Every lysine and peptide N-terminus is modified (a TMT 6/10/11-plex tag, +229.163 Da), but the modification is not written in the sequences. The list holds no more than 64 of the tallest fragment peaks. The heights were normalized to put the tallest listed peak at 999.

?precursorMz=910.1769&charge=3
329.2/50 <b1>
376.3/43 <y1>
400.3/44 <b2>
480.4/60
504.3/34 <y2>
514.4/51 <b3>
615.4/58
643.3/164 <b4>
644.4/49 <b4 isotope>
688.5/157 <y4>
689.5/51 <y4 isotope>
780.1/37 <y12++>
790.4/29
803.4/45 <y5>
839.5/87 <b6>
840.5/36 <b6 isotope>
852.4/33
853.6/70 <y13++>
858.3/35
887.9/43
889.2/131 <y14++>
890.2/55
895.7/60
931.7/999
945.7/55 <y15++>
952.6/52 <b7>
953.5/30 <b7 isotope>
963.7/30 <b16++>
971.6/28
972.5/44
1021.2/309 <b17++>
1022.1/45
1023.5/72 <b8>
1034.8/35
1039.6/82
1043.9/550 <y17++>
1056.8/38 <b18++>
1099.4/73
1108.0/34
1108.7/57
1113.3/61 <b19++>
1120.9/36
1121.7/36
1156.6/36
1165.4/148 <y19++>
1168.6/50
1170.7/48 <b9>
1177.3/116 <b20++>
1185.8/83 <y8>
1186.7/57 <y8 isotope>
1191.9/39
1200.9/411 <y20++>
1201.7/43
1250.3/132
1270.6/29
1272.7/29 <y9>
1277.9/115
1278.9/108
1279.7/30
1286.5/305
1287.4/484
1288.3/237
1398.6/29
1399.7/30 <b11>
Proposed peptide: VANEPVLAFTQGSPERDALQK
ID confidence: almost certain
Modified residues: only the fixed ones
Elemental formula: C115[13C]8H200N30[15N]2O37
Mass error: +4.7 ppm
Share of listed intensity explained: 48%
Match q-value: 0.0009
Protein match: Delta-1-pyrroline-5-carboxylate dehydrogenase, mitochondrial (ALDH4A1, P30038)
Protein positions: 32-52
Organism: Homo sapiens
Observed mass: 2727.509 Da
Stretches of unproven order: P5-V6, T10-Q11, P14-R16

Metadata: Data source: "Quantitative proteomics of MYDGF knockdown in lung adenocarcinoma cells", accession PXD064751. This sample is of Homo sapiens origin. Protein in TEABC, TCEP reduction, MMTS alkylation, trypsin digestion, TMT 6-plex labelling and pooling; SCX fractionation then nano reversed-phase C18 LC-MS/MS on an Orbitrap Fusion Lumos. Protein digestion was performed with trypsin. Instrument: Orbitrap Fusion Lumos, CID. Low-resolution MS/MS; allow 0.5 m/z on fragment masses.